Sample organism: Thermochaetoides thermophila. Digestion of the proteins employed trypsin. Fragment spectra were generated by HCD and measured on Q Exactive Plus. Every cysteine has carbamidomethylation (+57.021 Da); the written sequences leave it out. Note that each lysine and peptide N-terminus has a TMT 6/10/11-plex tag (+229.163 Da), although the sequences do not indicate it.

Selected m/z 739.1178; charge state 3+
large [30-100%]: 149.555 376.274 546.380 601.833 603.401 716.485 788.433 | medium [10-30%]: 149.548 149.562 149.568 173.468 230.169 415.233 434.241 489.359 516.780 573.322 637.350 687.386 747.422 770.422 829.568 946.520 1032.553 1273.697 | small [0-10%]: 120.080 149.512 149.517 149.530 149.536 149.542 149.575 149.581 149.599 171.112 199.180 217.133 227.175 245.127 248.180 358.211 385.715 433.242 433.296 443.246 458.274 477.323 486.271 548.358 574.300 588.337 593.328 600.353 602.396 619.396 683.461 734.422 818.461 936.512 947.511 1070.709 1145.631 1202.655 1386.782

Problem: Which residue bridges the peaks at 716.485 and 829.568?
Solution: The gap equals 113.083 and corresponds to leucine or isoleucine (L/I), which has a residue mass of 113.084.

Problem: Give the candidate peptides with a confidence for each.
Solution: TENLTPFLGALLIGGLK (0.99)

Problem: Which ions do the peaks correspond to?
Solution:
ion	m/z
immonium F	120.080
internal LG	171.112
internal LL-CO	199.180
internal PF-CO	217.133
internal LL	227.175
intact tag	230.169
internal PF	245.127
internal PFL	358.211
y1	376.274
internal PFLG	415.233
internal PFLGA	486.271
y2	489.359
y3	546.380
b3	574.300
y4	603.401
b4	687.386
y5	716.485
b5-H2O	770.422
b5	788.433
y6	829.568
b7	1032.553
y9	1070.709
b8	1145.631
b9	1202.655
b10	1273.697
b11	1386.782